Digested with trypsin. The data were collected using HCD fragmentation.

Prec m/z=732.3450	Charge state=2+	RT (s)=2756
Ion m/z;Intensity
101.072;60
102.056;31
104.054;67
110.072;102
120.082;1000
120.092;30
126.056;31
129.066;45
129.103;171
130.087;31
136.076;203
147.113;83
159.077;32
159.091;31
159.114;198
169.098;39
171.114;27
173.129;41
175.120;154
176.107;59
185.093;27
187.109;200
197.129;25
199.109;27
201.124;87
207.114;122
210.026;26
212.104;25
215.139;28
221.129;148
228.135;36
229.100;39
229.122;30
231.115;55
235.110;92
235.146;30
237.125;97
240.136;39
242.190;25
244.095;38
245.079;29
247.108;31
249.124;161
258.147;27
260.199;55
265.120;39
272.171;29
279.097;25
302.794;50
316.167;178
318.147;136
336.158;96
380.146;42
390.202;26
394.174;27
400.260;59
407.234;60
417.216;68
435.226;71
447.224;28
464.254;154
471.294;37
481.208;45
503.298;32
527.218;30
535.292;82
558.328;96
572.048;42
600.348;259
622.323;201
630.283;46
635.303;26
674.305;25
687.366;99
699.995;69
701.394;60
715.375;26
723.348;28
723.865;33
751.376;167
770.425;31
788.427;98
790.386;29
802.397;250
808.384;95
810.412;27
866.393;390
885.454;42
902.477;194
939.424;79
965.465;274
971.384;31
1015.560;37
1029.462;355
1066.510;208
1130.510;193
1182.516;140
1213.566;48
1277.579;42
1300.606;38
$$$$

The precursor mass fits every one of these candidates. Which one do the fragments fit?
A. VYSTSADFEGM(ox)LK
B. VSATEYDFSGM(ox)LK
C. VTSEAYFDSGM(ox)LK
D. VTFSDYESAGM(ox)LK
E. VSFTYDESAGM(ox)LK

E
b and y ions matched to peaks: 4 for A, 7 for B, 5 for C, 10 for D and 13 for E.

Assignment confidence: confident
Assignments: 101.072 AG-CO internal, 102.056 E immonium, 104.054 M immonium, 120.082 F immonium, 129.066 AG internal, 129.103 y1-H2O, 130.087 y1-NH3, 136.076 Y immonium, 147.113 y1, 159.077 SA internal, 159.114 a2, 169.098 b2-H2O, 187.109 b2, 207.114 SF-CO internal, 221.129 FT-CO internal, 231.115 FT-H2O internal, 235.110 SF internal, 237.125 TY-CO internal, 245.079 DE internal, 247.108 TY-H2O internal, 249.124 FT internal, 260.199 y2, 265.120 TY internal, 279.097 YD internal, 316.167 b3-H2O, 318.147 SFT-H2O internal, 336.158 SFT internal, 380.146 TYD internal, 400.260 y4-CH4SO, 407.234 y3, 417.216 b4-H2O, 435.226 b4, 447.224 y4-NH3, 464.254 y4, 471.294 y5-CH4SO, 527.218 FTYD internal, 535.292 y5, 558.328 y6-CH4SO, 622.323 y6, 630.283 y11-H2O 2+, 687.366 y7-CH4SO, 751.376 y7, 802.397 y8-CH4SO, 866.393 y8, 965.465 y9-CH4SO, 1029.462 y9, 1066.510 y10-CH4SO, 1130.510 y10, 1277.579 y11, 1300.606 y12-CH4SO
Likely interfering peptide: KQTESSFMAGDINSTPTLNR, charge 3, m/z 733.03; its peaks: 175.120 y1, 503.298 y4, 600.348 y5, 701.394 y6, 788.427 y7, 808.384 b7, 902.477 y8, 939.424 b8, 1015.560 y9, 1182.516 b11